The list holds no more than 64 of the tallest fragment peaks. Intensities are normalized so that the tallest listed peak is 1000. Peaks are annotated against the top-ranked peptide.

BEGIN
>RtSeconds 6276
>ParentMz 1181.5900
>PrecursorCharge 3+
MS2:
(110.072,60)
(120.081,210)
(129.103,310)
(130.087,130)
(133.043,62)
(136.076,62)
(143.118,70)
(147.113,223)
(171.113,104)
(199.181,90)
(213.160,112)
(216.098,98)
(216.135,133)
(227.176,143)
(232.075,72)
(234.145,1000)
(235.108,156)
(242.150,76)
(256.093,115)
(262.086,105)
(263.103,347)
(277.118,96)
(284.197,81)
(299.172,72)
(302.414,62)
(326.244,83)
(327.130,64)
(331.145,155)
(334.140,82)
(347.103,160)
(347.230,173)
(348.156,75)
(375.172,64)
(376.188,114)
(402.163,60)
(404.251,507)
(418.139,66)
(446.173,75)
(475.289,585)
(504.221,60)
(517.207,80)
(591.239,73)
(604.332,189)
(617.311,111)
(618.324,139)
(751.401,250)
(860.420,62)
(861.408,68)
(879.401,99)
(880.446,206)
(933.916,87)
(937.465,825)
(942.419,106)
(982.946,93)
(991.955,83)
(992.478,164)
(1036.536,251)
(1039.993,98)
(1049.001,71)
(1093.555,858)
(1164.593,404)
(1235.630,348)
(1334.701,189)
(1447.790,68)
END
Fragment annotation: {"147.113": "y1 +K", "234.145": "y2 +S", "347.230": "y3 +I", "404.251": "y4 +G", "475.289": "y5 +A", "604.332": "y6 +E", "751.401": "y7 +F", "880.446": "y8 +E", "937.465": "y9 +G", "1036.536": "y10 +V", "1164.593": "y12 +AG", "1235.630": "y13 +A", "1334.701": "y14 +V", "1447.790": "y15 +I", "263.103": "b2 +DF", "376.188": "b3 +I", "618.324": "b4 +K(gg)", "879.401": "b6 +NM(ox)", "942.419": "b16++", "991.955": "b17++ +V", "129.103": "y1-H2O", "130.087": "y1-NH3", "216.135": "y2-H2O", "982.946": "b17-H2O++", "235.108": "a2", "143.118": "int. AV-CO", "171.113": "int. AV", "199.181": "int. LI-CO", "213.160": "int. VL", "216.098": "int. SQ", "227.176": "int. LI", "232.075": "int. C(cam)A", "242.150": "int. VAA", "262.086": "int. NM(ox)", "277.118": "int. EF", "284.197": "int. AVL", "299.172": "int. VAAG", "326.244": "int. VLI", "331.145": "int. C(cam)AV", "334.140": "int. GEF", "347.103": "int. ADC(cam)", "348.156": "int. FEA", "375.172": "int. NM(ox)I", "402.163": "int. SQAD", "418.139": "int. ADC(cam)A", "446.173": "int. DC(cam)AV", "617.311": "int. IK(gg)NM(ox)", "120.081": "Imm-F", "133.043": "Imm-C(cam)"}
Interpretation: DFIK(gg)NM(ox)ITGTSQADC(cam)AVLIVAAGVGEFEAGISK
ID confidence: firm
Not ruled out: n/a
PTMs: a diglycine remnant of ubiquitin on K4, oxidation on M6 and carbamidomethylation on C15; Elemental formula: C153H248N40O52S2; Calculated monoisotopic mass: 3541.7433 Da; Precursor mass error: +1.4 ppm; Cleavages seen: 20 of 32; Precursor neutral mass: 3541.748 Da; Order not fixed by the main ion series: D1-F2, N5-M6, I7-A16, A22-G23

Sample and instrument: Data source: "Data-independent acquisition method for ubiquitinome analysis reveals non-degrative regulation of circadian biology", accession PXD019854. Biological source: Homo sapiens. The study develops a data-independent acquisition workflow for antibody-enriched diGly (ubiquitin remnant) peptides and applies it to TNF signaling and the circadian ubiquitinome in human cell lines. Sample conditions: strain: U2OS; material: cells; treatment: MG132 (proteasome inhibitor); dose: 10 µM; time: 4 h; medium: DMEM with 10% fetal bovine serum; extract: diGly (K-ε-GG) antibody enrichment; fraction: pool P2. Proteins were cut into peptides with trypsin. Fragmentation by HCD; spectra measured on Q Exactive.